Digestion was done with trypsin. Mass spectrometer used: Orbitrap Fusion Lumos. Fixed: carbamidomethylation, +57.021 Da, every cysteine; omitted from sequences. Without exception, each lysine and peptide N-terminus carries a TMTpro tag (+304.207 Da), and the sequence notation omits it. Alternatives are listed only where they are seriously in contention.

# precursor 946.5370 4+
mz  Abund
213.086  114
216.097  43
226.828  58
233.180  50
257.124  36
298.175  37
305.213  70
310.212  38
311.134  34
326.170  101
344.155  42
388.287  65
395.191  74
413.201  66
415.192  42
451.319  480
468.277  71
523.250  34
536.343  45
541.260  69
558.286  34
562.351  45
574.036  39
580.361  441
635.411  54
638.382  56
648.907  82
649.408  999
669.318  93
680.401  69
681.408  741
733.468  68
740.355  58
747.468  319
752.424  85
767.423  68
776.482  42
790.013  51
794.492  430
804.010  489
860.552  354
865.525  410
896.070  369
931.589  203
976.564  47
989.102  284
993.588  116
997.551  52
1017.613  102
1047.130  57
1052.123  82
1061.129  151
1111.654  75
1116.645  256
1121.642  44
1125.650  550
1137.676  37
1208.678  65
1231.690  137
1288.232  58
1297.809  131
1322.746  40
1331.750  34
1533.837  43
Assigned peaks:
ion	m/z
y1	451.319
y2	580.361
y3	681.408
y4	794.492
y6	993.588
y7	1121.642
y8	1208.678
y11	1533.837
y11 2+	767.423
b1	468.277
b3	638.382
b4	752.424
b6	1297.809
b6 2+	649.408
b8 2+	747.468
b9 2+	804.010
b10 2+	860.552
b11 2+	896.070
b12 2+	931.589
b13 2+	989.102
b14 2+	1017.613
b15 2+	1061.129
b16 2+	1125.650
b18 2+	1231.690
b19 2+	1288.232
b20 2+	1331.750
y2-H2O	562.351
y4-H2O	776.482
y6-NH3	976.564
b15-H2O 2+	1052.123
b16-H2O 2+	1116.645
b20-H2O 2+	1322.746
int PD	213.086
int SQ	216.097
int QQ	257.124
int PVI	310.212
int PDL	326.170
int SQQ	344.155
int PDLS	413.201
int SQQA	415.192
int PDLSQ	541.260
int PDLSQQ	669.318
cleaved tag	305.213
First choice: YGLNIKPVILAADGSEPDLSQQALTEK (secure, 99%)
Mods: only the fixed ones | Monoisotopic mass: 3782.1287 Da | Explained intensity: 84% | Backbone bonds with an ion: 21 of 26 | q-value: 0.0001 | Residues the ladder does not order: G2-L3, I5-K6, P7-V8, P17-D18, Q22-A23